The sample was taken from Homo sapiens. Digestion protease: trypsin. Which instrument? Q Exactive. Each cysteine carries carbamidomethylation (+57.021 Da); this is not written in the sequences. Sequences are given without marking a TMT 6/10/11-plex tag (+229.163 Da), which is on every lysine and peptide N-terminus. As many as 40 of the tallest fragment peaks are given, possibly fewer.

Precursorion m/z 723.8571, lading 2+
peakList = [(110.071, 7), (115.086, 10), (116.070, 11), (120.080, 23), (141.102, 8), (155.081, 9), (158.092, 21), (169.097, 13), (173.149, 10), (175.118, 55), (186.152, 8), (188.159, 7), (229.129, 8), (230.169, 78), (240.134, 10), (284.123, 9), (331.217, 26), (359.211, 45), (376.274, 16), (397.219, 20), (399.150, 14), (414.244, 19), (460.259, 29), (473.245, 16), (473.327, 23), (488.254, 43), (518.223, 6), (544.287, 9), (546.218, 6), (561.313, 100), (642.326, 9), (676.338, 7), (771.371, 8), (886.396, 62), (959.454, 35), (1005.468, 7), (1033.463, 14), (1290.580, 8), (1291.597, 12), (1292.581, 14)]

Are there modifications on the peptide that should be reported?
No, there is none to report.

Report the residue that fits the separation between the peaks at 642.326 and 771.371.
Here the gap is 129.045, a match for glutamate (E) with its residue mass of 129.043.

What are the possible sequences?
EEPGEDFPAAR (prob. 99%)

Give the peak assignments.
immonium F at 120.08, internal PA-CO at 141.10, internal PG at 155.08, y1-NH3 at 158.09, internal PA at 169.10, y1 at 175.12, y2-NH3 at 229.13, tag ion at 230.17, internal PAA at 240.13, internal EPG at 284.12, a1 at 331.22, b1 at 359.21, y4-NH3 at 397.22, internal PGED at 399.15, y4 at 414.24, a2 at 460.26, b2 at 488.25, y5-NH3 at 544.29, internal PGEDF at 546.22, y5 at 561.31, b4 at 642.33, y6 at 676.34, b5 at 771.37, b6 at 886.40, y9 at 959.45, a7 at 1005.47, b7 at 1033.46

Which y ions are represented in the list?
y1, y4, y5, y6 and y9.

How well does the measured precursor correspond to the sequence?
Computed m/z 723.8568, giving +0.5 ppm error.